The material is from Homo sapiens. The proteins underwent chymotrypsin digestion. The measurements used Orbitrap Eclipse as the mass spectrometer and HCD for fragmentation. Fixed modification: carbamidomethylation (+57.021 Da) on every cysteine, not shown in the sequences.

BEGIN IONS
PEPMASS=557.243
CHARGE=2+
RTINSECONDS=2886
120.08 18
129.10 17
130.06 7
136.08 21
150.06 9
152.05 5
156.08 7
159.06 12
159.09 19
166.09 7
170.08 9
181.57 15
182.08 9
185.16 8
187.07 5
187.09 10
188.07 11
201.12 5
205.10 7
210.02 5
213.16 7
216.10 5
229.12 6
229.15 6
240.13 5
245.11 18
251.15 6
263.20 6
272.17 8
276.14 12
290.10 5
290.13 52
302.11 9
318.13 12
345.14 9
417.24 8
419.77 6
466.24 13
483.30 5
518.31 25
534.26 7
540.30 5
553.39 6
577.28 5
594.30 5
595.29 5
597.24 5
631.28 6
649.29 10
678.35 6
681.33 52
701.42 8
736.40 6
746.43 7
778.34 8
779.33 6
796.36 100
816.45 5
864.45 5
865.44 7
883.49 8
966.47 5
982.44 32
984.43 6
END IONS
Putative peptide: MWDSQSGRF
Confidence: 99%
Modified residues: none | Chemical formula: C48H68N14O15S | Bonds covered: 6 of 8 | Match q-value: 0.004 | Protein match: mRNA turnover protein 4 homolog (MRTO4, Q9UKD2) | Residues whose order the peaks leave open: S6-R8
Peak labels: 166.09 -> y1, 466.24 -> y4, 594.30 -> y5, 681.33 -> y6, 796.36 -> y7, 982.44 -> y8, 318.13 -> b2, 778.34 -> y7-H2O, 779.33 -> y7-NH3, 290.13 -> a2, 216.10 -> internal SQ, 302.11 -> internal WD, 120.08 -> immonium F, 159.09 -> immonium W